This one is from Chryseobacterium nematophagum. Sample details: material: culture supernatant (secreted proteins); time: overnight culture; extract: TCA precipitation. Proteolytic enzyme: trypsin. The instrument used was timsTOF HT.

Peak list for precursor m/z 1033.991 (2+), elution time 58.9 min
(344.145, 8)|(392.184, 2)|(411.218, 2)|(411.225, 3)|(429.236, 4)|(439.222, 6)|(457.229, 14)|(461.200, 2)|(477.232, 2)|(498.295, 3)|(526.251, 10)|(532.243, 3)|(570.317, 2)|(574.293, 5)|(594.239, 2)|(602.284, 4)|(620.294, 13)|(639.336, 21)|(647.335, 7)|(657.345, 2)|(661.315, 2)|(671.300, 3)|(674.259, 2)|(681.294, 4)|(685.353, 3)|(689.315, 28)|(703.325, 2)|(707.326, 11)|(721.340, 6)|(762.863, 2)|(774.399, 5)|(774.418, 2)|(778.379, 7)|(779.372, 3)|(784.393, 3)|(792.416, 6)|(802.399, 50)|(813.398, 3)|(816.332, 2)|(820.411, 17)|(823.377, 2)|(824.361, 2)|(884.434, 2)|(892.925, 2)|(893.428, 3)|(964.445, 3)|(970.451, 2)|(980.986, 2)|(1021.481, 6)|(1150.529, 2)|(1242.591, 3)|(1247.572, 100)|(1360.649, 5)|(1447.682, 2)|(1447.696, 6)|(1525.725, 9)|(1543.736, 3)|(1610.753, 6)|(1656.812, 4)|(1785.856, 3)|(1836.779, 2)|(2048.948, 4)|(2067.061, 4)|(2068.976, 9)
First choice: EVDIYSIPEGWMGLDAGSK
Certainty: 99%
PTMs: none; Elemental formula: C92H139N21O31S; Matched intensity: 65%; Backbone bonds with an ion: 11 of 18; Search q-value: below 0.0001; Source protein: Phosphoglycerate kinase (pgk, A0A3M7LE31); Measured neutral mass: 2065.967 Da; Order taken from the database: E1-D3, G13-L14, D15-K19
Fragment assignments:
m/z 344.145: b3
m/z 392.184: internal-DIY
m/z 429.236: a4
m/z 439.222: b4-18
m/z 457.229: b4
m/z 477.232: y5
m/z 602.284: b5-18
m/z 620.294: b5
m/z 647.335: y7
m/z 689.315: b6-18
m/z 707.326: b6
m/z 778.379: y8
m/z 792.416: a7
m/z 802.399: b7-18
m/z 820.411: b7
m/z 964.445: y9
m/z 1021.481: y10
m/z 1150.529: y11
m/z 1247.572: y12
m/z 1360.649: y13
m/z 1447.682: y14
m/z 1610.753: y15